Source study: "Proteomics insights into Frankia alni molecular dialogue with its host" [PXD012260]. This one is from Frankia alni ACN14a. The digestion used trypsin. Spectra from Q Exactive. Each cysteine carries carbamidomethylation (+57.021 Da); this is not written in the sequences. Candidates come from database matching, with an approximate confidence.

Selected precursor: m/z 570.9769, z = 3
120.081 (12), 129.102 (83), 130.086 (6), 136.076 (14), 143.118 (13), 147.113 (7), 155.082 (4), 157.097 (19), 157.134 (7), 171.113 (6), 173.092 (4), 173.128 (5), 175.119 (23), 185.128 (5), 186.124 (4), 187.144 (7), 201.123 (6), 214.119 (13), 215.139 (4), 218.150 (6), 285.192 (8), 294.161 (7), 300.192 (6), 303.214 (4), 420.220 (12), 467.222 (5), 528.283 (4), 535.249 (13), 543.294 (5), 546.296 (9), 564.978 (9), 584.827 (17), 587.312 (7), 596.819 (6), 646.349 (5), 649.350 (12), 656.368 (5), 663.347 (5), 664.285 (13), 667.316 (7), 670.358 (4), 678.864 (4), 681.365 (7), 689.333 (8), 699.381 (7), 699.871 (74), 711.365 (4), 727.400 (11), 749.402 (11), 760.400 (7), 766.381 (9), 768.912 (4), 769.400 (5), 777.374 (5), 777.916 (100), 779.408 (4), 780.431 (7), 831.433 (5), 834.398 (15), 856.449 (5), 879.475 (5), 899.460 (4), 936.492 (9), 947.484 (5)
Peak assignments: 175.119 -> y1+ | 699.381 -> y7+ | 899.460 -> y9+ | 528.283 -> y10++ | 584.827 -> y11++ | 649.350 -> y12++ | 699.871 -> y13++ | 749.402 -> y14++ | 777.916 -> y15++ | 157.097 -> b2+ | 214.119 -> b3+ | 656.368 -> b7+ | 768.912 -> b16++ | 681.365 -> y7-H2O+ | 769.400 -> y15-NH3++ | 760.400 -> b16-NH3++ | 129.102 -> a2+ | 186.124 -> a3+ | 564.978 -> precursor-H2O+++ | 155.082 -> internal GP | 173.128 -> internal VT-CO | 201.123 -> internal VT
Candidate: GVGVTELRAEGAGPLER
Probability correct: 0.99
Runners-up: none in contention
Theoretical neutral mass: 1709.9060 Da
Bond coverage: 9 of 16